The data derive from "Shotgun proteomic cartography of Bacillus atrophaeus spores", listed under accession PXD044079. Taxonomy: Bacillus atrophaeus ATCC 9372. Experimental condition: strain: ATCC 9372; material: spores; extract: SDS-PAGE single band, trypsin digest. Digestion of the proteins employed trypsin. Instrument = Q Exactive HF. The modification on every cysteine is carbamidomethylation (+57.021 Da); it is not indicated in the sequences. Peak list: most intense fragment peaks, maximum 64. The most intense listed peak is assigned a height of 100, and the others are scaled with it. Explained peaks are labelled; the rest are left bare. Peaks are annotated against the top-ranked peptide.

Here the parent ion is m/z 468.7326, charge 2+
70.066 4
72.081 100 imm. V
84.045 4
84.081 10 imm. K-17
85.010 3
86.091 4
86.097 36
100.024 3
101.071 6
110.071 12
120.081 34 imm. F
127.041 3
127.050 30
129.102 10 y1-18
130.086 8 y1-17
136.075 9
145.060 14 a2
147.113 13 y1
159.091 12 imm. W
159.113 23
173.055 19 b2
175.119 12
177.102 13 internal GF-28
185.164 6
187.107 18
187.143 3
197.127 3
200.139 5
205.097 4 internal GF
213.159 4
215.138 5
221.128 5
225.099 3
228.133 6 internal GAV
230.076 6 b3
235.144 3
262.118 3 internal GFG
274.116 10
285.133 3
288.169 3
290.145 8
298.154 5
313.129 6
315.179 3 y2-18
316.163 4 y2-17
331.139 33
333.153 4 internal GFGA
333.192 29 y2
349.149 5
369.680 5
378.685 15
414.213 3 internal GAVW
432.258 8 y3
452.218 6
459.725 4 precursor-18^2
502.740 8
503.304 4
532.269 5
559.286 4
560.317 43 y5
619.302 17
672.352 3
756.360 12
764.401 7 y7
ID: GDGFGAVWK
Assignment confidence: confident
PTMs: none | Mass error: +0.6 ppm | Bond coverage: 6 of 8 | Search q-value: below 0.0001 | Protein: Hit-family hydrolase (BATR1942_02645, A0ABM5LU96) | Residues: 112-120 | Protein's organism: Bacillus atrophaeus